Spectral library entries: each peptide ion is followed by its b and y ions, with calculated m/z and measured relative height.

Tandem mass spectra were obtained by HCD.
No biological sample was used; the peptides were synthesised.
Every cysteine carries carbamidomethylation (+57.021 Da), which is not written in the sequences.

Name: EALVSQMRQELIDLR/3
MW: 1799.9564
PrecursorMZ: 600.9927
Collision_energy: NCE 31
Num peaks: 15
175.119 30 y1+
201.087 140 b2+
288.203 559 y2+
314.171 70 b3+
403.230 30 y3+
516.314 40 y4+
521.804 20 y8++
587.324 70 y9++
629.398 40 y5+
651.353 120 y10++
694.869 999 y11++
744.404 410 y12++
758.441 10 y6+
800.946 210 y13++
836.464 30 y14++

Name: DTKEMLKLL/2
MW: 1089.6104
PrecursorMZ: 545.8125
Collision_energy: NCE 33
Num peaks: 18
132.102 539 y1+
217.082 200 b2+
245.186 999 y2+
345.177 80 b3+
373.281 370 y3+
423.723 60 b7++
437.775 400 y7++
474.219 360 b4+
480.265 609 b8++
486.365 80 y4+
488.299 490 y8++
605.260 370 b5+
617.405 130 y5+
718.344 719 b6+
746.448 290 y6+
846.439 350 b7+
874.543 140 y7+
959.523 120 b8+

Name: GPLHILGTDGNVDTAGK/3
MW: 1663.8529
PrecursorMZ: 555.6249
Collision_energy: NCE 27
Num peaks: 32
147.113 40 y1+
155.081 50 b2+
204.134 200 y2+
275.171 90 y3+
295.661 40 y6++
316.200 40 b6++
344.711 20 b7++
352.682 40 y7++
376.219 330 y4+
381.193 30 y8++
395.235 30 b8++
405.224 80 b4+
438.707 20 y9++
452.748 210 b9++
481.259 60 b10++
489.230 20 y10++
491.246 999 y5+
518.309 200 b5+
538.280 220 b11++
587.814 70 b12++
590.314 549 y6+
631.393 320 b6+
688.414 180 b7+
704.357 220 y7+
761.379 330 y8+
789.462 160 b8+
876.406 240 y9+
904.489 110 b9+
961.510 130 b10+
977.453 20 y10+
1034.475 60 y11+
1075.553 200 b11+

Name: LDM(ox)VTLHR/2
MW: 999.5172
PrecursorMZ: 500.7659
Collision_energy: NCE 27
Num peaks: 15
175.119 310 y1+
229.118 270 b2+
312.178 270 y2+
376.154 410 b3+
386.710 799 y6++
425.262 260 y3+
444.224 819 y7++
475.222 70 b4+
526.310 999 y4+
576.270 50 b5+
625.378 559 y5+
689.354 20 b6+
772.413 310 y6+
826.413 50 b7+
887.440 270 y7+

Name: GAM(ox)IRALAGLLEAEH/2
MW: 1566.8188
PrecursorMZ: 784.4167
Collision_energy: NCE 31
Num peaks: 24
156.077 999 y1+
276.101 10 b3+
285.119 180 y2+
356.156 190 y3+
429.237 20 b9++
485.199 100 y4+
485.779 60 b10++
542.321 60 b11++
598.283 60 y5+
606.842 60 b12++
616.324 10 b6+
642.361 20 b13++
711.367 10 y6+
729.408 40 b7+
768.389 50 y7+
800.445 50 b8+
839.426 40 y8+
857.466 40 b9+
970.550 130 b10+
1023.547 30 y10+
1083.634 90 b11+
1212.677 110 b12+
1283.714 100 b13+
1412.757 270 b14+

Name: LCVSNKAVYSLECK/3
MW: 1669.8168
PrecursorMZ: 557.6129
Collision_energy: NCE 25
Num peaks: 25
147.113 20 y1+
274.122 330 b2+
307.143 80 y2+
318.655 20 y5++
373.190 30 b3+
387.202 60 b7++
400.186 110 y6++
436.186 50 y3+
436.737 50 b8++
460.222 10 b4+
518.268 20 b9++
549.270 80 y4+
561.784 20 b10++
606.308 30 y10++
636.302 260 y5+
649.824 300 y11++
699.358 999 y12++
702.360 30 b6+
773.397 130 b7+
779.374 460 y13++
799.365 330 y6+
872.466 110 b8+
898.434 90 y7+
969.471 70 y8+
1035.529 10 b9+